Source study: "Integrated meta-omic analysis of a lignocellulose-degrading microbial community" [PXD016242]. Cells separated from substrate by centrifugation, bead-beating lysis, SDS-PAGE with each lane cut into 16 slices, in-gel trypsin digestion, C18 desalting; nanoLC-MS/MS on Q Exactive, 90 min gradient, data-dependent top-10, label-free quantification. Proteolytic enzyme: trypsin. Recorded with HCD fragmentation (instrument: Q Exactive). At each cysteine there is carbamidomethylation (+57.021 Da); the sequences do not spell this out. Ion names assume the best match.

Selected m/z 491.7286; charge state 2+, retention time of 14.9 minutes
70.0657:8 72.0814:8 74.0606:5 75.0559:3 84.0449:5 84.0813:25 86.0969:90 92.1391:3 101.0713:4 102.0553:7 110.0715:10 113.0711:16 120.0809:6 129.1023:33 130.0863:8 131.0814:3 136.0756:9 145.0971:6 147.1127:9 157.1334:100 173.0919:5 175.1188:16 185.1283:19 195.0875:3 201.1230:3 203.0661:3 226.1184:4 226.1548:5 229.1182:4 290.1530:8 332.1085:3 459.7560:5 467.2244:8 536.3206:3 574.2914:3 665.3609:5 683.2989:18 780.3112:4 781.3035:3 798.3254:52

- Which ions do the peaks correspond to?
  {"84.0449": "imm E-H2O", "86.0969": "imm L/I", "102.0553": "imm E", "136.0756": "imm Y", "157.1334": "a2", "175.1188": "y1", "185.1283": "b2", "201.1230": "int ID-CO", "203.0661": "int DS", "229.1182": "int ID", "332.1085": "int DSE", "467.2244": "y3", "683.2989": "y5", "780.3112": "y6-H2O", "781.3035": "y6-NH3", "798.3254": "y6"}

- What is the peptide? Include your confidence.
  AIDSEYER [0.98]

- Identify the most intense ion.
  The peak at m/z 157.1334 is assigned to a2, which represents the first 2 residues (AI), charge 1+, minus CO.